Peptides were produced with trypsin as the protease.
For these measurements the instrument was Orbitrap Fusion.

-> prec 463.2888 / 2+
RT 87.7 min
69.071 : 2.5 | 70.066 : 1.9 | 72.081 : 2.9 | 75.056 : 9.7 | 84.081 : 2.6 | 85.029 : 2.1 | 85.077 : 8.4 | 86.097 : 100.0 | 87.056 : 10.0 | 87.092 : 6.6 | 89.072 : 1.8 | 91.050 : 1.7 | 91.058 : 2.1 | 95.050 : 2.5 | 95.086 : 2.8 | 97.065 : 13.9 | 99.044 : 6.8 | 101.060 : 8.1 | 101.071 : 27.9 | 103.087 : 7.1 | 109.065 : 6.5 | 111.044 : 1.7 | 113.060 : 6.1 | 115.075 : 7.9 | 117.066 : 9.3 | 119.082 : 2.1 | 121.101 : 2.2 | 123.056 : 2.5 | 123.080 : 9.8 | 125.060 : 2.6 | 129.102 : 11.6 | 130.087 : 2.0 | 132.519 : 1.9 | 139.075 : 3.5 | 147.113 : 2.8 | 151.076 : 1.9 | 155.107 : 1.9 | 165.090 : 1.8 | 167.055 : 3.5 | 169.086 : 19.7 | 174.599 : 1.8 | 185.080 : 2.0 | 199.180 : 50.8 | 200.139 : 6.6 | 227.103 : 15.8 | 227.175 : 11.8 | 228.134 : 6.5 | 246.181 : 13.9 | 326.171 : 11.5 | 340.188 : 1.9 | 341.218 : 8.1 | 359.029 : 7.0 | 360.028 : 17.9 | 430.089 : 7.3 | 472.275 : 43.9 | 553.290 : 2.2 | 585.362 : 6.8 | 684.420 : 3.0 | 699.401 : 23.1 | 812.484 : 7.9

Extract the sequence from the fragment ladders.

From precursor m/z 463.2888 and charge 2+, the neutral mass comes to 924.563 Da.

y series, read from the C-terminus, beginning at water plus a proton (19.018):
y1 147.113: +128.095 = K
y2 246.181: +99.068 = V
y4 472.275: +226.094 = a gap that may be E + P (this step gives no order)
y5 585.362: +113.087 = L/I
y6 699.401: +114.039 = N
y7 812.484: +113.083 = L/I
Last y ion to whole peptide (MH+): 113.09 = L/I

b-ion ladder, read starting at the N-terminus, from a single proton (1.007):
b2 227.175: +226.168 = perhaps L/I + L/I
b3 341.218: +114.043 = N

That gives LLNL<gap 226.094>VK; these steps do not settle the rest. L stands for leucine or isoleucine, which have the same mass.

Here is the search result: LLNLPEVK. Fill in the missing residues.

Gap 226.094 -> PE (226.095)
Peptide mass: 924.564 Da (calculated).

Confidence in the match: 99%
Labelled peaks: {"y1": 147.113, "y2": 246.181, "y4": 472.275, "y5": 585.362, "y6": 699.401, "y7": 812.484, "b2": 227.175, "b3": 341.218, "y1-H2O": 129.102, "y1-NH3": 130.087, "a2": 199.180, "internal-LN-CO": 200.139, "internal-PE": 227.103, "internal-LN": 228.134, "internal-PEV": 326.171, "internal-LPE": 340.188, "immonium P": 70.066, "immonium V": 72.081, "immonium K-NH3": 84.081, "immonium L/I": 86.097, "immonium N": 87.056}